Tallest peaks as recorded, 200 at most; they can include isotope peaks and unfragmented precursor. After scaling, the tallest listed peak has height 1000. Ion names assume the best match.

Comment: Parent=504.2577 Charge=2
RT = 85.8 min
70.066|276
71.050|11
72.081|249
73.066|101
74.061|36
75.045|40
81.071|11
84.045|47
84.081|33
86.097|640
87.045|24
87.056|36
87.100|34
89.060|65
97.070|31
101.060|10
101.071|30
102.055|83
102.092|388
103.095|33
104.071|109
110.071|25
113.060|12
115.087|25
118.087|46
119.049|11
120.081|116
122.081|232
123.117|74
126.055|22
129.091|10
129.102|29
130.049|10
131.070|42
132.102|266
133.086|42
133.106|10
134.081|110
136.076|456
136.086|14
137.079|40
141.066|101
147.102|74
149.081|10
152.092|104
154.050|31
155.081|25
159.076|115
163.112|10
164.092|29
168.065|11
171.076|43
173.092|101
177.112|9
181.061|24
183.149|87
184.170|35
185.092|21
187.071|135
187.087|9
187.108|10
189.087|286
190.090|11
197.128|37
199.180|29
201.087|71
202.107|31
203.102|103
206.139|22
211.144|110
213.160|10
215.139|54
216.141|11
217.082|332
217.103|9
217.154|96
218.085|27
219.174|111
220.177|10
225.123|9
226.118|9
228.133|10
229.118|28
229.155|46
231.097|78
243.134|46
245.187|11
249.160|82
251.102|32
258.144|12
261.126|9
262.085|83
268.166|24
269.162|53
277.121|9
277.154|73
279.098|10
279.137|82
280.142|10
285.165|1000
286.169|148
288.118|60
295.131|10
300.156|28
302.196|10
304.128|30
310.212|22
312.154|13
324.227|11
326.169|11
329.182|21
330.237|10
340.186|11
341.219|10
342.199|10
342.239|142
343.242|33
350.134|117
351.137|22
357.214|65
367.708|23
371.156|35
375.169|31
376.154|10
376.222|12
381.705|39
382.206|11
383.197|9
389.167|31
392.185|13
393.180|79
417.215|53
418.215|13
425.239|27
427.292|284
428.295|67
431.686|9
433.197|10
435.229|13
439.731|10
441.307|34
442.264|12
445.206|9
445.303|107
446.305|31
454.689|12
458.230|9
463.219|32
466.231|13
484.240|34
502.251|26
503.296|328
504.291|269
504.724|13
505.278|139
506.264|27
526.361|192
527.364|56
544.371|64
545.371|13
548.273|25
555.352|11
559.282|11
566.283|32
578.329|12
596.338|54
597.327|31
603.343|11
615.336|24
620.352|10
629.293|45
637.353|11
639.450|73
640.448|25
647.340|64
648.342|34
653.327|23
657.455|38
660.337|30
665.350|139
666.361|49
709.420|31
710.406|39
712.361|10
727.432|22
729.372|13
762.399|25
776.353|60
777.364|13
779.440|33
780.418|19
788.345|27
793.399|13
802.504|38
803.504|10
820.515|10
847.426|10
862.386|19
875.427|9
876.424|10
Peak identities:
* 132.102 = y1
* 279.137 = y2
* 393.180 = y3
* 506.264 = y4
* 217.082 = b2
* 288.118 = b3
* 389.167 = b4
* 502.251 = b5
* 615.336 = b6
* 729.372 = b7
* 215.139 = y2-CH4SO
* 261.126 = y2-H2O
* 329.182 = y3-CH4SO
* 375.169 = y3-H2O
* 376.154 = y3-NH3
* 442.264 = y4-CH4SO
* 555.352 = y5-CH4SO
* 727.432 = y7-CH4SO
* 371.156 = b4-H2O
* 484.240 = b5-H2O
* 597.327 = b6-H2O
* 189.087 = a2
* 74.061 = imm(T)
* 84.045 = imm(E-H2O)
* 86.097 = imm(L/I)
* 87.056 = imm(N)
* 102.055 = imm(E)
* 87.100 = imm(L/I) 13C
* 133.106 = y1 13C
* 190.090 = a2 13C
* 216.141 = y2-CH4SO 13C
* 218.085 = b2 13C
* 280.142 = y2 13C
Top candidate: SEATLLNM[Oxidation]L, almost certain
Mods: oxidation on M8
Elemental formula: C42H74N10O16S
Precursor error: +0.3 ppm
Matched intensity: 20%
Bonds covered: 7 of 8
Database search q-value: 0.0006
Order not fixed by the main ion series: S1-E2

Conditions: The material is from Homo sapiens. Sample details: strain: HMy2.C1R transfected with HLA-B*40:02; material: B lymphoblastoid cells; extract: HLA class I-bound peptides (W6/32 immunoaffinity, acid elution). Digestion enzyme: none used. How were the spectra acquired? On Q Exactive, using HCD.